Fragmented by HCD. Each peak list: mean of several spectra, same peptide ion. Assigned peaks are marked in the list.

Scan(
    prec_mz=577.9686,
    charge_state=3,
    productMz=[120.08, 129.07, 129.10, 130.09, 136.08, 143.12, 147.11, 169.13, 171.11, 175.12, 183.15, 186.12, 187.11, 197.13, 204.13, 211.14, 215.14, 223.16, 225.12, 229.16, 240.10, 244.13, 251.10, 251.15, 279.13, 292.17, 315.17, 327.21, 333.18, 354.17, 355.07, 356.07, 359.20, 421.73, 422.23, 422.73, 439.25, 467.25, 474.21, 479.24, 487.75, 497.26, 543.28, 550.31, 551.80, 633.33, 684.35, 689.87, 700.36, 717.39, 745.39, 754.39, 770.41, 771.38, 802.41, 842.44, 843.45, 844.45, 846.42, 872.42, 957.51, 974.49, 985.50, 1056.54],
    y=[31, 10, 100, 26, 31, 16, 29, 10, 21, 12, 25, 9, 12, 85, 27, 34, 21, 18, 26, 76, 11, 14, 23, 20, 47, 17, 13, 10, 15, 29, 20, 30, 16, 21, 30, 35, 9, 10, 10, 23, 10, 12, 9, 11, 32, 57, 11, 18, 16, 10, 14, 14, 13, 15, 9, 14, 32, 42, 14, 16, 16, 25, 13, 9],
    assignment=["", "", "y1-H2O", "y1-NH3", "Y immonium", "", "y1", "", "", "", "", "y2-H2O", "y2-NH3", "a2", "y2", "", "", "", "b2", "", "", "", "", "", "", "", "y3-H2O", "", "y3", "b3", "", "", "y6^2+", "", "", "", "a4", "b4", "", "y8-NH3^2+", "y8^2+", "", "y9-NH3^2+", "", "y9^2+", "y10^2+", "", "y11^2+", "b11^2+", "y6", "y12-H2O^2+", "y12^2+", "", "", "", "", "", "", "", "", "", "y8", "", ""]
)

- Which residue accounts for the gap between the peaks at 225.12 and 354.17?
  The gap is 129.05, which matches glutamate (E), residue mass 129.04.

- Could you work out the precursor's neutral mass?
  Neutral mass: 1730.884 Da; formula: (m/z − 1.00728) × 3.

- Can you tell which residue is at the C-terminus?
  Lysine, K.

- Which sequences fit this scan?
  E[Glu->pyro-Glu]IEIYKQELRDEGK
Match confidence: 99%
Runners-up: nothing close

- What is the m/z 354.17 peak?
  Peak m/z 354.17 -> b3: the first 3 residues (EIE), charge 1+.

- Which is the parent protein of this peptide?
  Phosphoenolpyruvate-protein phosphotransferase (ptsI, P08839), residues 405 to 418.

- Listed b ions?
  b2, b3, b4 and b11.